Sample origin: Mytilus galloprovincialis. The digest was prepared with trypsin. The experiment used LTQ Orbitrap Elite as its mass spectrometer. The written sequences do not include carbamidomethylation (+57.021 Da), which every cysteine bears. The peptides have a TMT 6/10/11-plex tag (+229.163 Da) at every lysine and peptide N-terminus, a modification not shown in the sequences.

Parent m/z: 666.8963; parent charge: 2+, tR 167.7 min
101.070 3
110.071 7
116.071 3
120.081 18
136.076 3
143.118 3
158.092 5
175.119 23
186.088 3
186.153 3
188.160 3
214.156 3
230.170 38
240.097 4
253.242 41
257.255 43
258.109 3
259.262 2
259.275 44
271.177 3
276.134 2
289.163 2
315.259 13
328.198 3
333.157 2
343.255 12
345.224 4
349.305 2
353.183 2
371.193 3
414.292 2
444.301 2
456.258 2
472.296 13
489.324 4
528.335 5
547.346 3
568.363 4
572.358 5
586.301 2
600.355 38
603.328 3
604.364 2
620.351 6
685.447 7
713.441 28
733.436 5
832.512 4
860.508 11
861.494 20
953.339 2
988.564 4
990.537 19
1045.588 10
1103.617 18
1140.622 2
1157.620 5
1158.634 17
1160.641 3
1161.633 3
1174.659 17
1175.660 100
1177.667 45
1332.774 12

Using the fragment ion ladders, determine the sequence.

The precursor's neutral mass is 1331.778 Da, given m/z 666.8963 and charge 2+.

y ions: C-terminus first, starting mass water plus a proton (19.018):
y1 175.119: +156.101 = R
y3 345.224: +170.105 = a gap that fits A + V, or G + L/I (order open)
y5 620.351: +275.127 = a gap that fits F + Q (order open)
y6 733.436: +113.085 = L/I
y7 861.494: +128.058 = Q
y8 990.537: +129.043 = E
From the final y ion to the whole peptide (MH+): 342.25 = L/I with the terminal +229.16

Reading the b ions from the N-terminus, with a proton (1.007) as the start:
b1 343.255: +342.248 = L/I with the terminal +229.16
b2 472.296: +129.041 = E
b3 600.355: +128.059 = Q
b4 713.441: +113.086 = L/I
b5 860.508: +147.067 = F
b6 988.564: +128.056 = Q
b7 1045.588: +57.024 = G
Mass difference, last b ion to MH+ minus H2O: 269.19 = a gap that fits L/I + R (order open)

Given the precursor mass, the b ion at 1045.588 and the y ion at 175.119 break bonds that are 113.09 apart: L/I

The peptide in the match is LEQIFQGLR, at 1331.776 Da by calculation. The masses do not tell L from I, so that choice is not read from the ladders.

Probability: 0.99
Annotation:
230.170: whole tag
600.355: b3
713.441: b4
175.119: y1
861.494: y7
990.537: y8
120.081: immonium F
472.296: b2
315.259: a1
343.255: b1
860.508: b5
1045.588: b7
685.447: a4
620.351: y5
733.436: y6
158.092: y1-NH3
572.358: a3
345.224: y3
832.512: a5
988.564: b6
603.328: y5-NH3
101.070: immonium Q
328.198: y3-NH3
371.193: internal-EQI
271.177: y2-NH3
353.183: internal-EQI-H2O
444.301: a2
333.157: internal-FQG
456.258: y4-NH3